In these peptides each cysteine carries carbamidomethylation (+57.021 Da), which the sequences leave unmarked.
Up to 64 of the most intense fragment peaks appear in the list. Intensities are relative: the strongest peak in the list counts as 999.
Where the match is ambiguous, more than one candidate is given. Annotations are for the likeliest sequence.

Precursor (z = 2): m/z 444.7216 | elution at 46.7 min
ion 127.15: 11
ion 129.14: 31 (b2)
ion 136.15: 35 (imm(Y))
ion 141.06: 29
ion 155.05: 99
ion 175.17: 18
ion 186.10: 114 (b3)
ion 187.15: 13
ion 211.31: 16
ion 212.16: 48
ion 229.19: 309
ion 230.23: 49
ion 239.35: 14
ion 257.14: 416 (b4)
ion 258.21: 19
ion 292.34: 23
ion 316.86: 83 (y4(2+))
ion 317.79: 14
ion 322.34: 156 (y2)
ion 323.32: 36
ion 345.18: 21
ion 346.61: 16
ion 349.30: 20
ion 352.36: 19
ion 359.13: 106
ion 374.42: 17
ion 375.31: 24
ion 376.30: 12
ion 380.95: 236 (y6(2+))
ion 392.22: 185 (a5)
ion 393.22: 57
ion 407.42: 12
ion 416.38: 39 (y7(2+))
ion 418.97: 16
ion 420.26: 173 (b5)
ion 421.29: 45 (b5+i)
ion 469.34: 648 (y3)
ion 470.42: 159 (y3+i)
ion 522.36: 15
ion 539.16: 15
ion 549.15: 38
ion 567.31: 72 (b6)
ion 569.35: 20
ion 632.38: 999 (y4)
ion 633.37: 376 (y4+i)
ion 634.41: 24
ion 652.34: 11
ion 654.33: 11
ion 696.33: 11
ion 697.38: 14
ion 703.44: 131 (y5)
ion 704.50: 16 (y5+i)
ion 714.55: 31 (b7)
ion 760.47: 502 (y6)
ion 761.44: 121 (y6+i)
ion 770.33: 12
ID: GAGAYFFR
Confidence: 0.99
Mods: none
Theoretical neutral mass: 887.4290 Da
Mass error: -0.4 ppm
Share of listed intensity explained: 79%
Cleavages seen: 7 of 7
Precursor neutral mass: 887.429 Da

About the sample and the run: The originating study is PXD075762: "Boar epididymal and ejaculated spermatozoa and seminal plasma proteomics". Sample origin: Sus scrofa domesticus. Conditions of this sample: strain: Pietrain; material: ejaculated spermatozoa; health: mature fertile; fraction: gel band 3; extract: SDS extraction, SDS-PAGE in-gel tryptic digest. Protease for the digest: trypsin. The instrument was LTQ Orbitrap Velos, and the fragmentation method was CID. Fragment tolerance: 0.5 m/z.